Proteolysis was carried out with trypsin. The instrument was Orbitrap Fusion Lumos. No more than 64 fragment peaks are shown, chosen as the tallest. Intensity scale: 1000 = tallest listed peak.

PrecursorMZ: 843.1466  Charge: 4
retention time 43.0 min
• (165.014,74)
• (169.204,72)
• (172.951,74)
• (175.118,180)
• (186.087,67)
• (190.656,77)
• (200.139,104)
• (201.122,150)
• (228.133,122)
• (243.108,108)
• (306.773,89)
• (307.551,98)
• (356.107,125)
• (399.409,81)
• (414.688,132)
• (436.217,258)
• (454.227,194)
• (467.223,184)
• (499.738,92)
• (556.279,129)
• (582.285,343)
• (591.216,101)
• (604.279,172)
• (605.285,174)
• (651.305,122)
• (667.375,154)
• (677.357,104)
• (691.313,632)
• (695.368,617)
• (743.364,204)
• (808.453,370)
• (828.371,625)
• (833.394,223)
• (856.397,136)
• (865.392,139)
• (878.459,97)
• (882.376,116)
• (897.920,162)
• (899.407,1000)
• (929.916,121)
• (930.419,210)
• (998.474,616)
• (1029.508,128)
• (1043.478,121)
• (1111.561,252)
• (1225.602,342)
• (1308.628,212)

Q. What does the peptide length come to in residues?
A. The peptide has 29 residues.

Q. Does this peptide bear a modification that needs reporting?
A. Yes - cyclisation to pyroglutamate on the N-terminus, carbamidomethylation on C9 and oxidation on M19.

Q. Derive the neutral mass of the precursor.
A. Taking the proton mass 1.00728 off the m/z and then multiplying by 4 gives 3368.557 Da.

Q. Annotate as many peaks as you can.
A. {"175.12": "y1", "467.22": "y3", "604.28": "y4", "691.31": "y5", "828.37": "y6", "414.69": "y6(2+)", "899.41": "y7", "998.47": "y8", "499.74": "y8(2+)", "1111.56": "y9", "556.28": "y9(2+)", "1225.60": "y10", "743.36": "y12(2+)", "865.39": "y14(2+)", "929.92": "y15(2+)", "1043.48": "y17(2+)", "454.23": "b4", "582.29": "b5", "695.37": "b6", "808.45": "b7", "882.38": "y7-17", "833.39": "y14-64(2+)", "856.40": "y14-18(2+)", "897.92": "y15-64(2+)", "436.22": "b4-18", "677.36": "b6-18", "878.46": "b8-17", "667.38": "a6", "186.09": "internal AN", "200.14": "internal VQ-28", "201.12": "internal IS", "228.13": "internal VQ", "243.11": "internal GAN", "930.42": "y15(2+) isotope"}

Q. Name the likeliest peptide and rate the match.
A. (pyro)-QDKVQIISC(cam)TGANLEEDIM(ox)NLVAHSHYER, 99%

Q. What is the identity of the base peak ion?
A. m/z 899.407 is identified as y7, representing the last 7 residues (AHSHYER), charge 1+.

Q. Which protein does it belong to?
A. Deoxyhypusine synthase (Fjoh_2810, A5FG35), residues 61 to 89.

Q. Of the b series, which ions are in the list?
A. b4, b5, b6 and b7.